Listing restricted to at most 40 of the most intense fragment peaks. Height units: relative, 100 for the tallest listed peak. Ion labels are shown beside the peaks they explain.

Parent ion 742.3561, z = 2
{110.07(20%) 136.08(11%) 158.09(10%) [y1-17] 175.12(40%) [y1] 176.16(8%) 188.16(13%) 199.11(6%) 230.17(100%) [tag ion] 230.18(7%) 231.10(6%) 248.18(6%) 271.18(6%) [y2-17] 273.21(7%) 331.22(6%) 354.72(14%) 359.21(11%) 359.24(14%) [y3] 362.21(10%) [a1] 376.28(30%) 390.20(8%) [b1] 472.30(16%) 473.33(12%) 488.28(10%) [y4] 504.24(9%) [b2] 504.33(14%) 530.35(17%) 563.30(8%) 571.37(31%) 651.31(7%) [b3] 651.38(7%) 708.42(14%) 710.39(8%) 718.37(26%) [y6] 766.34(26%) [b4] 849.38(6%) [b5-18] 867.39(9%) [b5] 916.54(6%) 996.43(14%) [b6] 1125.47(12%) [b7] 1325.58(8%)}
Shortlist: {"(+229.16)-C(+57.02)NFDTEEALR": "99%"}
Elemental formula: C59[13C]4H99N16[15N]O22S | Calculated mass: 1482.6976 Da | Mass error: +0.0 ppm | Backbone bonds with an ion: 8 of 9 | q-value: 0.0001 | Stretches of unproven order: A8-L9

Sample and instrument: Species of origin: Sus scrofa domesticus. Experimental condition: material: lung tissue; tmt mix: control and hydrogen sulfide inhalation lung samples; fraction: fraction 4. The protein sample was treated with trypsin for digestion. Spectra were acquired by HCD fragmentation; the instrument was Orbitrap Fusion Lumos.